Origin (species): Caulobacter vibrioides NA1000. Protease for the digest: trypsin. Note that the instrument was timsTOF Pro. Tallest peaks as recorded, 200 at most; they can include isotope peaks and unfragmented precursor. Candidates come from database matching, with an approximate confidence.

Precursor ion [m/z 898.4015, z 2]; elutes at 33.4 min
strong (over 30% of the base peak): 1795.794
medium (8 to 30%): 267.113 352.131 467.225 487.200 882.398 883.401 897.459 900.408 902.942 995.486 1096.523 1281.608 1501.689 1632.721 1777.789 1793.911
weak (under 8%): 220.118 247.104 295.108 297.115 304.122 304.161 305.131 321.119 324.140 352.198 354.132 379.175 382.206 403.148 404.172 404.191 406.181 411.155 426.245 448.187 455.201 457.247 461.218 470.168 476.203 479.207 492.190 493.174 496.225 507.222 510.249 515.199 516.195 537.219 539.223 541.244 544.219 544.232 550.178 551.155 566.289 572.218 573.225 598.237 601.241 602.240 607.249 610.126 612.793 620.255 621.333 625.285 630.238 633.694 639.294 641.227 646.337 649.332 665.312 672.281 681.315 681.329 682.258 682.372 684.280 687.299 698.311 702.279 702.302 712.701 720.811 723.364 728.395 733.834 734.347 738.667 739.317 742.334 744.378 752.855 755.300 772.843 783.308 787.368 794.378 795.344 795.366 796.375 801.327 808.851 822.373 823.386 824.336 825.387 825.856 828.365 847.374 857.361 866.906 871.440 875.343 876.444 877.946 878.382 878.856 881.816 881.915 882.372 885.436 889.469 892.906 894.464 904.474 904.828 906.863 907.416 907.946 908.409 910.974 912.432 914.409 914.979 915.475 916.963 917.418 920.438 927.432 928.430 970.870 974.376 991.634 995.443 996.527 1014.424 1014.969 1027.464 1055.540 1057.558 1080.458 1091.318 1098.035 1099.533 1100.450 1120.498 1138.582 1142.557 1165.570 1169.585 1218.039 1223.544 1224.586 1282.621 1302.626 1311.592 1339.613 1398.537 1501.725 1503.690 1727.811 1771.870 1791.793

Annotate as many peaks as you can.
1795.79 [precursor], 487.20 [a4], 1096.52 [y9], 882.40 [y7], 1281.61 [y12], 1632.72 [y15], 995.49 [y8], 352.13 [b3], 1501.69 [y14], 467.23 [y3], 883.40 [y7 M+1], 267.11 [a2], 304.16 [y2], 1224.59 [y11], 515.20 [b4], 566.29 [y4], 801.33 [b8], 914.41 [b9], 681.32 [y5], 295.11 [b2], 795.37 [y6], 1282.62 [y12 M+1], 572.22 [b5], 682.26 [b7-H2O], 1311.59 [b13-H2O], 324.14 [a3], 573.23 [b5 M+1], 742.33 [y14-H2O²⁺], 612.79 [y11²⁺], 783.31 [b8-H2O]

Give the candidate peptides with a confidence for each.
YMGYGGATLSNDVYER
Reliability: high, 99%

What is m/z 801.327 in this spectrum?
m/z: 801.327 | Ion: b8 | Description: the first 8 residues (YMGYGGAT), charge 1+

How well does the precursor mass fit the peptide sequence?
The calculated m/z equals 898.4014; accordingly, the error equals +0.1 ppm.